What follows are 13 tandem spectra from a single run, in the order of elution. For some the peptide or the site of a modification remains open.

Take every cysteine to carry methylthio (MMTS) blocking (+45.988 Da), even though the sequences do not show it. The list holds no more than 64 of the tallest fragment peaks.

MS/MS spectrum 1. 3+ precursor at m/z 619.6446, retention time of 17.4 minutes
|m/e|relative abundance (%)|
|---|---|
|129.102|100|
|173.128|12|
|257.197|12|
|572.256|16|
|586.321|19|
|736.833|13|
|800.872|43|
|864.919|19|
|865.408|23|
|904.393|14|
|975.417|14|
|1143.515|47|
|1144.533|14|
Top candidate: KKEEAKPAATETETSSK with a sodium ion in place of a proton (+21.982 Da); the site is not settled
Estimated confidence: 0.40
Fragment assignments:
- y8, 904.39
- y9, 975.42
- y11, 1143.52
- y11^2+, 572.26
- y15^2+, 800.87
- y16^2+, 864.92
- b2, 257.20
- b2^2+, 129.10
- b5, 586.32

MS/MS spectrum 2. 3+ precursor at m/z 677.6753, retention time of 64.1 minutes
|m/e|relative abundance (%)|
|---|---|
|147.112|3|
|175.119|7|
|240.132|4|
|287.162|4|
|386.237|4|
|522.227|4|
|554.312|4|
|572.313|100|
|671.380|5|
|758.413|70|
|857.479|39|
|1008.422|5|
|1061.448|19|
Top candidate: EKASN(deam)GASNSNIVSVPTGAAR
Estimated confidence: 0.65
Runners-up: EKASNGASN(deam)SNIVSVPTGAAR (0.15); EKASNGASNSN(deam)IVSVPTGAAR (0.10)
Fragment assignments for the first candidate:
- y1, 175.12
- y6, 572.31
- y7, 671.38
- y8, 758.41
- y9, 857.48
- b11, 1061.45
- b2-H2O, 240.13
- b11-H2O^2+, 522.23

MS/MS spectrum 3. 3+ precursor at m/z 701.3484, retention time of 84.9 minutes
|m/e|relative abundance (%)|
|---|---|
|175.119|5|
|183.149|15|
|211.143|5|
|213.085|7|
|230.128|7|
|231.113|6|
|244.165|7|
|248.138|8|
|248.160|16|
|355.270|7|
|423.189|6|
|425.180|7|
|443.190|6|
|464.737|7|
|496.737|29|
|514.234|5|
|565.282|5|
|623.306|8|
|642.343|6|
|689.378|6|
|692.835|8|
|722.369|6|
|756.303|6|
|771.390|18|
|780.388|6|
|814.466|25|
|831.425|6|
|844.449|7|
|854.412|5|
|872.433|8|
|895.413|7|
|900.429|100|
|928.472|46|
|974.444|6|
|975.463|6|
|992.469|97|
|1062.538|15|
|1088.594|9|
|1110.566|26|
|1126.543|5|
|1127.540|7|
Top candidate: KLLN(deam)GDEEPLPDM(ox)NTGITK
Estimated confidence: 0.85
Formula: C89H148N22O34S
Fragment assignments:
- y2, 248.16
- y7, 780.39
- y8, 895.41
- y9, 992.47
- y9^2+, 496.74
- b3, 355.27
- b6, 642.34
- b7, 771.39
- b8, 900.43
- b10, 1110.57
- y9-CH4SO, 928.47
- y9-CH4SO^2+, 464.74
- a8, 872.43
- PL-CO internal, 183.15
- PL internal, 211.14
- PD internal, 213.09

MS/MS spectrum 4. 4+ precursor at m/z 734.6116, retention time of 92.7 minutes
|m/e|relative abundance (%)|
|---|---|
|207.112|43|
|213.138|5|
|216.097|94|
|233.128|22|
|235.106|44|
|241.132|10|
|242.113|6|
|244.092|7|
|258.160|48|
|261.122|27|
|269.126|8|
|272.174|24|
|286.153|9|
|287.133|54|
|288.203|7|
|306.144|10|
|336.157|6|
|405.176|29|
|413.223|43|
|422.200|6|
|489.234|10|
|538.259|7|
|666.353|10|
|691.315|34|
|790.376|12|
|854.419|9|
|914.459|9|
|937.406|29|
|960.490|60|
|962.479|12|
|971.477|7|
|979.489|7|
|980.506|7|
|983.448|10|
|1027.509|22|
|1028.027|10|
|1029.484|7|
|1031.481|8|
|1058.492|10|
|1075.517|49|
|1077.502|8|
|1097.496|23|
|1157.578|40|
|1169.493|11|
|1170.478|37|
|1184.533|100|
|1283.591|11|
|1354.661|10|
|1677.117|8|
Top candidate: TNAYATPYLDLEHDKKN(deam)GIVYDHTR
Estimated confidence: 0.90
Formula: C130H195N35O43
Fragment assignments:
- y3, 413.22
- y3^2+, 207.11
- y5, 691.32
- y6, 790.38
- y8, 960.49
- y9, 1075.52
- y9^2+, 538.26
- y11^2+, 666.35
- y17^2+, 1027.51
- y19^2+, 1157.58
- b2, 216.10
- b3, 287.13
- y2-H2O, 258.16
- y9-NH3, 1058.49
- y16-NH3^2+, 962.48
- b3-H2O, 269.13
- PY-CO internal, 233.13
- AY internal, 235.11
- PY internal, 261.12
- AYA internal, 306.14
- PYLD internal, 489.23

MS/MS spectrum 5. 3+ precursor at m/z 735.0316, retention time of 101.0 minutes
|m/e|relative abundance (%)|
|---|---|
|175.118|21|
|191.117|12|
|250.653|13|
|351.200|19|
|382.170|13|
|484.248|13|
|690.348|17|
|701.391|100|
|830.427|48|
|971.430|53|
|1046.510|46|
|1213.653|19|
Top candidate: AALNHFAMDIASEEPSDKVR selected as M+2
Estimated confidence: 0.90
Formula: C94H149N27O32S
Fragment assignments:
- y1, 175.12
- y6, 701.39
- y6^2+, 351.20
- y7, 830.43
- y9, 1046.51
- b9, 971.43

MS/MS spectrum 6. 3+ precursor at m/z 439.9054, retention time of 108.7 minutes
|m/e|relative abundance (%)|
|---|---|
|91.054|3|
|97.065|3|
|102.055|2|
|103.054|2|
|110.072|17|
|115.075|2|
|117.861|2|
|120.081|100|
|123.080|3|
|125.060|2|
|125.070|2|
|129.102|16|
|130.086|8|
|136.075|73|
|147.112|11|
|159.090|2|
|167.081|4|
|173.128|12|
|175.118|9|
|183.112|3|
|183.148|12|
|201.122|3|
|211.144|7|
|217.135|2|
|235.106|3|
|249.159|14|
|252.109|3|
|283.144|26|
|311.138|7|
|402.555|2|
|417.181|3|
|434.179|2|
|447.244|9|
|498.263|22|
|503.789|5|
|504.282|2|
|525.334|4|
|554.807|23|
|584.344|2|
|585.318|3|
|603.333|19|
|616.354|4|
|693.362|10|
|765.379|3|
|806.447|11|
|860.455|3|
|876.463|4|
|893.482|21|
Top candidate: FYLSINRFEK selected as M+1
Estimated confidence: 0.99
Formula: C63H93N15O16
Fragment assignments:
- y1, 147.11
- y5, 693.36
- y6, 806.45
- y7, 893.48
- y7^2+, 447.24
- y8^2+, 503.79
- y9^2+, 585.32
- b2, 311.14
- y1-H2O, 129.10
- y1-NH3, 130.09
- b7-H2O, 876.46
- a2, 283.14
- LS-CO internal, 173.13
- LS-H2O internal, 183.11
- LS internal, 201.12
- Imm-E, 102.06
- Imm-F, 120.08
- Imm-Y, 136.08

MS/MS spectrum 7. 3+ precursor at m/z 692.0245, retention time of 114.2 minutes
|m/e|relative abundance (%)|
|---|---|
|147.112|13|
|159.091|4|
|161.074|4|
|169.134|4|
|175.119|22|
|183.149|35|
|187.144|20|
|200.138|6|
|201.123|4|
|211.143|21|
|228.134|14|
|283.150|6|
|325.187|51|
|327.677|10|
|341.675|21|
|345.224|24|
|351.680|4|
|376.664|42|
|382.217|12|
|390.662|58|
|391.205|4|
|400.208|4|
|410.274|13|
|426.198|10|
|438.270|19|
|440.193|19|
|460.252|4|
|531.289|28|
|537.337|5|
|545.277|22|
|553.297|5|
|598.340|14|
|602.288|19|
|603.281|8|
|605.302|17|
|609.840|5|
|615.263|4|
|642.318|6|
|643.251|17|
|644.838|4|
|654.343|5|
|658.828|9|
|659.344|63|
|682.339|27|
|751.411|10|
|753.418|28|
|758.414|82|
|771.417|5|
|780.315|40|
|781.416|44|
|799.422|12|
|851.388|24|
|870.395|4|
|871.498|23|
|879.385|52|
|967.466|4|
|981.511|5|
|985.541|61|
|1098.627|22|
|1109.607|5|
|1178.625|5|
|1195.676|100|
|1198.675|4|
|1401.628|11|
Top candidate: RGS(ph)VYHVPLNIVQADAVR
Estimated confidence: 0.98
Formula: C88H145N28O28P
Fragment assignments:
- y1, 175.12
- y3, 345.22
- y4, 460.25
- y5, 531.29
- y6, 659.34
- y7, 758.41
- y8, 871.50
- y9, 985.54
- y10, 1098.63
- y11, 1195.68
- y11^2+, 598.34
- b5, 643.25
- b6, 780.32
- b6^2+, 390.66
- b7, 879.39
- b7^2+, 440.19
- b10^2+, 602.29
- b11^2+, 658.83
- y6-NH3, 642.32
- b3-H3PO4, 283.15
- b4-H3PO4, 382.22
- b5-H3PO4, 545.28
- b6-H3PO4, 682.34
- b6-H3PO4^2+, 341.68
- b7-H3PO4, 781.42
- b7-H3PO4^2+, 391.21
- b10-H3PO4^2+, 553.30
- b11-H3PO4^2+, 609.84
- a5, 615.26
- a7, 851.39
- PL-CO internal, 183.15
- LN-CO internal, 200.14
- PL internal, 211.14
- LN internal, 228.13
- PLN internal, 325.19
- PLNI internal, 438.27
- PLNIV internal, 537.34

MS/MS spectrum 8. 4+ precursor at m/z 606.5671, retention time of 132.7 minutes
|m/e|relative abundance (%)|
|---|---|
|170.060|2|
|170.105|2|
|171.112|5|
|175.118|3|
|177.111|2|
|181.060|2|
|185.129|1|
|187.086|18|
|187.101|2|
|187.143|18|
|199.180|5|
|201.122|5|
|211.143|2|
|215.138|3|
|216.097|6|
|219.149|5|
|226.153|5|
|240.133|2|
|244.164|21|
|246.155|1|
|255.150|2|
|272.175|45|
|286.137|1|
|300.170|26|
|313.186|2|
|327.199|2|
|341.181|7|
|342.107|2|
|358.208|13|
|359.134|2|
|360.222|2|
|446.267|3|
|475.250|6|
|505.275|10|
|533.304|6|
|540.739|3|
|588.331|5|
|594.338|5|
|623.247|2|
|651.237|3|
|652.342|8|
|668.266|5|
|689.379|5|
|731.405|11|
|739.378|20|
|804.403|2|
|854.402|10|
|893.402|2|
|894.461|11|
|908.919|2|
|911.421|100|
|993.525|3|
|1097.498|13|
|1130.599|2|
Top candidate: GLETGKDSFPIFHVYPTSSLAR selected as M+1
Estimated confidence: 0.90
Formula: C111H168N28O33
Fragment assignments:
- y1, 175.12
- y2, 246.16
- y4, 446.27
- y5, 533.30
- y7, 731.41
- y8, 894.46
- y9, 993.53
- y10, 1130.60
- b2, 171.11

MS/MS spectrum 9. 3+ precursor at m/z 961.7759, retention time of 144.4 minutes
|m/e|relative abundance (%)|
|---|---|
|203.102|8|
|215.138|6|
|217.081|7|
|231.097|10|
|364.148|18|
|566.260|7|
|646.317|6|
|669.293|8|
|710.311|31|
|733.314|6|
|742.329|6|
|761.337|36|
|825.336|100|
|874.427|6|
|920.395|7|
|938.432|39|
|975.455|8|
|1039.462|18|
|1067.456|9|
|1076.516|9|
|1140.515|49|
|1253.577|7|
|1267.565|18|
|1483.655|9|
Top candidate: TETSDEKEFSISEFITTIN(deam)GSSNM(ox)AK
Estimated confidence: 0.90
Formula: C121H191N29O50S
Fragment assignments:
- y5, 566.26
- y7, 710.31
- y8, 825.34
- y9, 938.43
- y10, 1039.46
- y11, 1140.52
- b2, 231.10
- b8, 920.40
- b9, 1067.46
- b11, 1267.57
- b13, 1483.66
- b13^2+, 742.33
- y7-CH4SO, 646.32
- y8-CH4SO, 761.34
- y9-CH4SO, 874.43
- y11-CH4SO, 1076.52
- b12-NH3^2+, 669.29
- b13-H2O^2+, 733.31
- a2, 203.10
- IT internal, 215.14
- SE internal, 217.08
- EFS internal, 364.15

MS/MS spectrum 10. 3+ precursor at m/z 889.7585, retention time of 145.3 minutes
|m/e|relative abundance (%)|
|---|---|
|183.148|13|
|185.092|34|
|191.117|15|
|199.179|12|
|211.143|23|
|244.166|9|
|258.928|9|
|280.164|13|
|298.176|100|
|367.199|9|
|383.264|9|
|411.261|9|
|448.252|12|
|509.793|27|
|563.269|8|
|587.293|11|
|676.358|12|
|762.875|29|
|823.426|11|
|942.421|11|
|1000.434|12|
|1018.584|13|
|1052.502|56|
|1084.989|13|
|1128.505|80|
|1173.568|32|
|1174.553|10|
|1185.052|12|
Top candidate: SPLISGIDDEDFDEDVREAQFIR selected as M+1
Estimated confidence: 0.90
Formula: C115H176N30O43
Fragment assignments:
- y8, 1018.58
- y8^2+, 509.79
- y12^2+, 762.88
- y15^2+, 942.42
- y18^2+, 1084.99
- y19^2+, 1128.51
- y20^2+, 1185.05
- b2, 185.09
- b3, 298.18
- b4, 411.26
- b3-H2O, 280.16
- a4, 383.26
- PL-CO internal, 183.15
- PL internal, 211.14

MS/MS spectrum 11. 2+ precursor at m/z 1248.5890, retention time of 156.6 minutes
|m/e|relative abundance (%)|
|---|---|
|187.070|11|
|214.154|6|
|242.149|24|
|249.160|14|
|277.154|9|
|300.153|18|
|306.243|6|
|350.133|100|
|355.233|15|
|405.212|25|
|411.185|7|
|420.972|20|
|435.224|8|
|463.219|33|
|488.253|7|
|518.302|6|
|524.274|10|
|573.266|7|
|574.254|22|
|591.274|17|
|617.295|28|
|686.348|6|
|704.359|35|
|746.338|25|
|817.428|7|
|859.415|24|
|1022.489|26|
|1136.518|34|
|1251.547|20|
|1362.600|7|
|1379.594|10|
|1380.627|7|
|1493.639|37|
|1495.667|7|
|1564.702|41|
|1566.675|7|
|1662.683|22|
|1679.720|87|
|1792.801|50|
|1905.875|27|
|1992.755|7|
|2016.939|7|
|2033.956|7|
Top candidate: EGLYQLVDIRDSSCQGNVIYR and a sodium ion in place of a proton (+21.982 Da), position not fixed by the fragments
Estimated confidence: 0.40
Fragment assignments:
- y15, 1792.80
- y16, 1905.88
- y17, 2033.96
- b2, 187.07
- b3, 300.15
- b4, 463.22
- b5, 591.27
- b6, 704.36
- y17-NH3, 2016.94
- b5-H2O, 573.27
- b5-NH3, 574.25
- b6-H2O, 686.35
- a4, 435.22
- LYQ internal, 405.21

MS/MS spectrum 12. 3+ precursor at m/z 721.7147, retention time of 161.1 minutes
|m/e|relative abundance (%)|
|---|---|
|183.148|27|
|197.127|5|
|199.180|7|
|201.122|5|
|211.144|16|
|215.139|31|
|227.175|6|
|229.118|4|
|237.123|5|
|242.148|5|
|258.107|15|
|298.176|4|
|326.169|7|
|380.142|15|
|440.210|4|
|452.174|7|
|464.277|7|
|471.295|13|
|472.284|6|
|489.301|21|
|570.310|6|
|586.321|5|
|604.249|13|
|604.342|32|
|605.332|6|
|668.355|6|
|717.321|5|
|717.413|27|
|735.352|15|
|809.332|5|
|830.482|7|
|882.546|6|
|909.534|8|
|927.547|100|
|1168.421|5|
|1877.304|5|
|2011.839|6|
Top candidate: ELTYDLLQEMPLLN(deam)QTIK
Estimated confidence: 0.90
Formula: C97H159N21O32S
Fragment assignments:
- y4, 489.30
- y6, 717.41
- y8, 927.55
- y8^2+, 464.28
- b6, 735.35
- y4-H2O, 471.30
- y5-H2O, 586.32
- y8-H2O, 909.53
- b3-H2O, 326.17
- a2, 215.14
- PL-CO internal, 183.15
- LL-CO internal, 199.18
- DL-CO internal, 201.12
- PL internal, 211.14
- LL internal, 227.18
- DL internal, 229.12
- LQ internal, 242.15
- QE internal, 258.11
- TYD internal, 380.14
- PLLN(deam)QT internal, 668.36

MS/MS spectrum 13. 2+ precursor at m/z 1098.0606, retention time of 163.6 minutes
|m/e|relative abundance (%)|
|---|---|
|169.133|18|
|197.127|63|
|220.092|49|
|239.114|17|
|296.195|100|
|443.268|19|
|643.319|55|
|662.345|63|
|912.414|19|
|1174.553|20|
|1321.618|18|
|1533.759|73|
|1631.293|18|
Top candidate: THLYQPGDYVFLVPVVFSN
Estimated confidence: 0.90
Formula: C106H151N23O28
Fragment assignments:
- y2, 220.09
- y6, 662.35
- b2, 239.11
- b5, 643.32
- b8, 912.41
- b10, 1174.55
- b11, 1321.62
- b13, 1533.76
- VP-CO internal, 169.13
- VP internal, 197.13
- VPV internal, 296.20

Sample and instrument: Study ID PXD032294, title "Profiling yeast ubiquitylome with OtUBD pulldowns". Sample from Saccharomyces cerevisiae. The sample: material: whole cell lysate, affinity pulldown eluate; medium: YPD; time: mid-exponential phase. Protein cleavage by trypsin. Spectra were acquired on Q Exactive.